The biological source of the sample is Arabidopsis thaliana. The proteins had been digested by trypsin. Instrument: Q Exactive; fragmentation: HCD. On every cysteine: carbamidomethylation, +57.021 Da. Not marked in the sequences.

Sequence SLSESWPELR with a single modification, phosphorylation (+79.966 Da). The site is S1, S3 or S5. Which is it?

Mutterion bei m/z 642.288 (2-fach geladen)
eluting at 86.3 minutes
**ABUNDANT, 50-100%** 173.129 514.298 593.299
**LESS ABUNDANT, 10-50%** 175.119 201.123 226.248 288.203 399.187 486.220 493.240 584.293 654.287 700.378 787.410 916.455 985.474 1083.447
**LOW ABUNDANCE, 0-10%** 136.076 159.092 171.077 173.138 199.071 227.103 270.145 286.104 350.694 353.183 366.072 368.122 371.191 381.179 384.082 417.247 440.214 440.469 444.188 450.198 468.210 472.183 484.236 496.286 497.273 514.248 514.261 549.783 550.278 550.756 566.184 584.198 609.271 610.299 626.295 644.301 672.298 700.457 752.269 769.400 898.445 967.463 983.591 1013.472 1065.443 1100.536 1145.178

The signal assigned to b2 at 201.123 and y8 at 1083.447 is compatible with S3 and not with S1. For b3 at 368.122, y6 at 787.410 and y7 at 916.455, S3 gives a match and placement on S5 gives none. Assigned site S3: SLS[+79.9663]ESWPELR.

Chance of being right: 99%
Labelled peaks: 159.09 = imm. W; 173.13 = a2; 175.12 = y1; 201.12 = b2; 227.10 = PE internal; 270.15 = b3-98; 288.20 = y2; 350.69 = y5^2+; 366.07 = S[+79.9663]ES-18 internal; 368.12 = b3; 384.08 = S[+79.9663]ES internal; 399.19 = b4-98; 417.25 = y3; 486.22 = b5-98; 493.24 = y8-98^2+; 496.29 = y4-18; 497.27 = y4-17; 514.30 = y4; 549.78 = y9-98^2+; 566.18 = b5-18; 584.20 = b5; 593.30 = parent-98^2+; 672.30 = b6-98; 700.38 = y5; 752.27 = b6-18; 769.40 = y6-18; 787.41 = y6; 898.45 = y7-18; 916.46 = y7; 985.47 = y8-98; 1065.44 = y8-18; 1083.45 = y8